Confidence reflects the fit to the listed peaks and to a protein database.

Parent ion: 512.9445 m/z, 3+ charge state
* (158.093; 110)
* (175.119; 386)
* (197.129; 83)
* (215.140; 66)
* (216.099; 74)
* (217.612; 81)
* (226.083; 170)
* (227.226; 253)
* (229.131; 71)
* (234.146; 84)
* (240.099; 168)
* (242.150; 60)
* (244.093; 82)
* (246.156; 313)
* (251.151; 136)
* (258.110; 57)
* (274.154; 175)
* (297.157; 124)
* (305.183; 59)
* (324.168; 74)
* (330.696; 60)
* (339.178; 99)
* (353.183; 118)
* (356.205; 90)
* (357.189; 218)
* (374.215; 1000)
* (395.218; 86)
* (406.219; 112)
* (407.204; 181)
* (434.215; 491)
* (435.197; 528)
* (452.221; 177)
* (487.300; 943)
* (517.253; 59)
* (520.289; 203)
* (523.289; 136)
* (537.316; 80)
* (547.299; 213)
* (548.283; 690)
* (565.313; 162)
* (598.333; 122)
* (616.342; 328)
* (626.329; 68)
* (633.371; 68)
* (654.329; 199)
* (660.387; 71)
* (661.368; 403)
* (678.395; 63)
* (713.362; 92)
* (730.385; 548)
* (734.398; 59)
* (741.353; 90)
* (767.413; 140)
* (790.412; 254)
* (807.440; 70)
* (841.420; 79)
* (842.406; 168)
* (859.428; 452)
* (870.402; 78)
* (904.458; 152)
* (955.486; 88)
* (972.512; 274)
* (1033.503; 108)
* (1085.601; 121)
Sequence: QSVHLLENELQAR
Assignment confidence: 99%
PTMs: none; Error: +3.9 ppm; Cleavages seen: 10 of 12; Protein's organism: Danio rerio; Measured neutral mass: 1535.812 Da
Fragment matches:
158.093 → y1-NH3
175.119 → y1
216.099 → b2
217.612 → b4-H2O^2+
226.083 → internal EN-H2O
229.131 → y2-NH3
242.150 → internal LQ
244.093 → internal EN
246.156 → y2
251.151 → internal HL
274.154 → b5-H2O^2+
297.157 → b3-H2O
324.168 → internal SVH
330.696 → b6-H2O^2+
356.205 → y3-H2O
357.189 → y3-NH3
374.215 → y3
395.218 → b7-H2O^2+
434.215 → b4-H2O
435.197 → b4-NH3
487.300 → y4
517.253 → b9-NH3^2+
537.316 → a5
547.299 → b5-H2O
548.283 → b5-NH3
565.313 → b5
598.333 → y5-H2O
616.342 → y5
660.387 → b6-H2O
661.368 → y11^2+
678.395 → b6
713.362 → y6-NH3
730.385 → y6
790.412 → b7-NH3
807.440 → b7
841.420 → y7-H2O
842.406 → y7-NH3
859.428 → y7
904.458 → b8-NH3
955.486 → y8-NH3
972.512 → y8
1033.503 → b9-NH3
1085.601 → y9

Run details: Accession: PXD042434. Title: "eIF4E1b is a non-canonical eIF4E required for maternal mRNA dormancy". Sample organism: Danio rerio. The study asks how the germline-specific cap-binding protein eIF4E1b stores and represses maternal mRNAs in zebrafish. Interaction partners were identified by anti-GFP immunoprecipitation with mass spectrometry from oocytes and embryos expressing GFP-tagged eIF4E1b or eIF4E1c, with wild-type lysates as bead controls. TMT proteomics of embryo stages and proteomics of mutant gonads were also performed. Enzyme: trypsin. The peptide ions were fragmented by HCD.